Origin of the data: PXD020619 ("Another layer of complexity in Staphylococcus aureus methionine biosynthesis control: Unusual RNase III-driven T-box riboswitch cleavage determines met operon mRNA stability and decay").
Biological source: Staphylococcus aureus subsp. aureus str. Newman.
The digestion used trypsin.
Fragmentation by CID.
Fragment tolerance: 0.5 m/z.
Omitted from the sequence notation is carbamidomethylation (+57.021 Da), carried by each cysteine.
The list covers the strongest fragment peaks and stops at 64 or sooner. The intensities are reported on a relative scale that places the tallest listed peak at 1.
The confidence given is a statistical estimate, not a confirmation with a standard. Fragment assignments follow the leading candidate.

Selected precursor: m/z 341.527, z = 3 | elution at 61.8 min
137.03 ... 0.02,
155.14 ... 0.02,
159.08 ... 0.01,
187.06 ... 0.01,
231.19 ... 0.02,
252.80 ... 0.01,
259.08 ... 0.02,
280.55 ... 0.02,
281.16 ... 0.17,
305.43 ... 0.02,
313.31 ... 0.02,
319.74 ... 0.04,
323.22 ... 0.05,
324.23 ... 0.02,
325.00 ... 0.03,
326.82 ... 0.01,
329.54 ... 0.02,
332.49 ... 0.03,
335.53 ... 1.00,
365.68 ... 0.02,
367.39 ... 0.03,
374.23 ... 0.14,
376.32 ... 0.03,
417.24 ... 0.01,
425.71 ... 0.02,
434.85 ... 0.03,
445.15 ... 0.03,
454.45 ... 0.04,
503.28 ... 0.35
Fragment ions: 155.14 [y1 +K[+8.0142]] | 367.39 [y3 +LV] | 281.16 [y5^2 +GH] | 374.23 [y6^2 +W] | 434.85 [b7^2] | 259.08 [b2-NH3] | 445.15 [b3-NH3] | 335.53 [p-H2O^3]
ID: QFWGHLVK[+8.0142] (almost certain)
Explained intensity: 64%; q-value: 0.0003; From protein: Probable malate:quinone oxidoreductase 2 (mqo2, P65424); Organism: Staphylococcus aureus; Measured neutral mass: 1021.559 Da; Order not fixed by the main ion series: Q1-F2, G4-H5, L6-V7